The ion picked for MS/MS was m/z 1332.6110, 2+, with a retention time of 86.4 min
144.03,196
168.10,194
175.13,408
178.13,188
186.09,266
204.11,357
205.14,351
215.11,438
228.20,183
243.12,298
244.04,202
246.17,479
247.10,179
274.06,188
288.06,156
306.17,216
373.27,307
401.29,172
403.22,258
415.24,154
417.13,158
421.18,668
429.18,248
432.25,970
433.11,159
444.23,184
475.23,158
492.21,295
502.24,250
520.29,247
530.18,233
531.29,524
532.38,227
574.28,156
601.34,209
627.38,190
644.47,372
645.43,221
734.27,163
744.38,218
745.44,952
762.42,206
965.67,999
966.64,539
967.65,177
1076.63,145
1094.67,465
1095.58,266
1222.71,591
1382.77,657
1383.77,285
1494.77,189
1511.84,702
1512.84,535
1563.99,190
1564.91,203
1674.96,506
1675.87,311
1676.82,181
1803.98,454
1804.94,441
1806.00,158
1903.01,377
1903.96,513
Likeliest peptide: EIFGTDVVEYEC[Carbamidomethyl]QEGYTLVGEAR (99%)
Modifications: carbamidomethylation on C12
Molecular formula: C116H174N28O42S
Theoretical neutral mass: 2663.2061 Da
Error: +0.5 ppm
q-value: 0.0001
Residues whose order the peaks leave open: E1-I2, F3-V7, G15-Y16, G20-E21
Labelled peaks:
175.13 y1
246.17 y2
432.25 y4
531.29 y5
644.47 y6
745.44 y7
965.67 y9
1094.67 y10
1222.71 y11
1382.77 y12
1511.84 y13
1674.96 y14
1803.98 y15
1903.01 y16
243.12 b2
762.42 b7
228.20 y2-H2O
415.24 y4-NH3
627.38 y6-NH3
1076.63 y10-H2O
1494.77 y13-NH3
429.18 b4-H2O
530.18 b5-H2O
744.38 b7-H2O
215.11 a2
520.29 a5
734.27 a7
433.11 y4 isotope
532.38 y5 isotope
966.64 y9 isotope
1095.58 y10 isotope
1383.77 y12 isotope
1512.84 y13 isotope
1675.87 y14 isotope
1804.94 y15 isotope
1903.96 y16 isotope

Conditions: For digestion, trypsin was used. Fragmentation mode: HCD. Fragment m/z values are accurate only to about 0.5.